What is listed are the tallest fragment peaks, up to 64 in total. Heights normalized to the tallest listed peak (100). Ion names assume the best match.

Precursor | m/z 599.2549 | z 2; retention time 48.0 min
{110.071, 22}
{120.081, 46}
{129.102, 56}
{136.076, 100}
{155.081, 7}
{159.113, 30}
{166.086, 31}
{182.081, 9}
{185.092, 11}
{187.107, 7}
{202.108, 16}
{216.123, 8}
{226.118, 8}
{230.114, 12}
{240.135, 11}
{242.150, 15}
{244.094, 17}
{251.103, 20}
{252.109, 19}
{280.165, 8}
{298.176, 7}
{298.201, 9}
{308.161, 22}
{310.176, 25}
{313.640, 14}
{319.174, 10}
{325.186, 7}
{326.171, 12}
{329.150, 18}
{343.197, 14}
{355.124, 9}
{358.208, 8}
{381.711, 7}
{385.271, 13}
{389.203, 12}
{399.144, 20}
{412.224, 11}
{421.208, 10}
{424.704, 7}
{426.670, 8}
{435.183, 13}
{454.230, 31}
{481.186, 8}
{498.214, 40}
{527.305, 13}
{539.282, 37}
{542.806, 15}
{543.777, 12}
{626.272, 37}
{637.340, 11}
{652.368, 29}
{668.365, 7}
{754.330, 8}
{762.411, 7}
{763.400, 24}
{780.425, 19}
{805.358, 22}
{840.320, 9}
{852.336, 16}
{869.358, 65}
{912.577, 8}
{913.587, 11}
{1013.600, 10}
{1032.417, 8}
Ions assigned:
110.071  imm. H
120.081  imm. F
136.076  imm. Y
166.086  y1
244.094  QD internal
252.109  b2
313.640  b5++
329.150  y2
399.144  b3
426.670  b7-NH3++
435.183  b7++
481.186  b4-NH3
498.214  b4
626.272  b5
754.330  b6
805.358  b7-CH4SO
852.336  b7-NH3
869.358  b7
1032.417  b8
Peptide: NHM(ox)VQQDYF
ID confidence: 0.99
PTMs: oxidation on M3; Calculated monoisotopic mass: 1196.4921 Da; Precursor mass error: +2.7 ppm; Share of listed intensity explained: 44%; Backbone bonds with an ion: 7 of 8; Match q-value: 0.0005; Protein match: Ran GTPase-activating protein 1 (RANGAP1, P46060); Organism: Homo sapiens; Residues whose order the peaks leave open: N1-H2

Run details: The sample is from Homo sapiens. Conditions of this sample: extract: HLA-I bound peptides (immunoprecipitation). Keep in mind that nobody digested this sample with a protease before measuring it. Fragmentation by HCD; spectra measured on Orbitrap Fusion Lumos.